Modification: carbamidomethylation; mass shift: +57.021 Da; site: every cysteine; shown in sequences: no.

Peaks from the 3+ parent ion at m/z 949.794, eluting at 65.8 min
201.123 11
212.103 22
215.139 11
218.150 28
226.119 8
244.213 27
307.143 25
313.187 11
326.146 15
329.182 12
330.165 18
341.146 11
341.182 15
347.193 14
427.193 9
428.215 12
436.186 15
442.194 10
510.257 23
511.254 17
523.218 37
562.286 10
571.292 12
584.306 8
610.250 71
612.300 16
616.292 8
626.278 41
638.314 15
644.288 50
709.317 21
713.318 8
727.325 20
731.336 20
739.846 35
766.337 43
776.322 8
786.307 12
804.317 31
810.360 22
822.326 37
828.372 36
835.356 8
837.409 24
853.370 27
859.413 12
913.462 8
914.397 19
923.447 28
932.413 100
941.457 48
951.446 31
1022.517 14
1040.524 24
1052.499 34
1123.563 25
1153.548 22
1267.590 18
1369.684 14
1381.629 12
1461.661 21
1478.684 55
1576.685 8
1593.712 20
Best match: TPQDGIDTIVTIDPNNTTNAQQYEAK 0.99
Elemental formula: C120H191N33O47 | Monoisotopic mass: 2846.3570 Da | Matched intensity: 59% | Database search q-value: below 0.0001 | Neutral mass: 2846.360 Da | Order not shown by the fragments: T1-D4, G5-I6, T11-I12, A20-Q21, A25-K26
Fragment matches:
  201.123 y(2)-NH3
  212.103 internal PN
  215.139 internal TI
  218.150 y(2)
  226.119 internal PQ
  326.146 internal PNN
  329.182 y(3)-H2O
  330.165 y(3)-NH3
  341.146 internal PQD
  347.193 y(3)
  427.193 internal PNNT
  442.194 b(4)
  510.257 y(4)
  511.254 internal PQDGI
  584.306 a(6)
  612.300 b(6)
  626.278 internal PQDGID
  638.314 y(5)
  709.317 b(7)-H2O
  727.325 b(7)
  731.336 y(13)-NH3^2
  739.846 y(13)^2
  810.360 b(8)-H2O
  828.372 b(8)
  837.409 y(7)
  913.462 a(9)
  923.447 b(9)-H2O
  941.457 b(9)
  951.446 y(8)
  1022.517 b(10)-H2O
  1040.524 b(10)
  1052.499 y(9)
  1123.563 b(11)-H2O
  1153.548 y(10)
  1267.590 y(11)
  1369.684 b(13)
  1381.629 y(12)
  1461.661 y(13)-NH3
  1478.684 y(13)
  1576.685 y(14)-NH3
  1593.712 y(14)

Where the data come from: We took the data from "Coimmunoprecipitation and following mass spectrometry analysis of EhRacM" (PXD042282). Sample: Entamoeba histolytica HM-1:IMSS. Experimental condition: strain: HM-1:IMSS; material: trophozoites; genotype: empty vector (pEhEx-HA mock); treatment: DSP crosslinking; medium: BIS medium; extract: anti-HA co-immunoprecipitation eluate. Protein digestion was performed with trypsin. The data come from Orbitrap Fusion Lumos.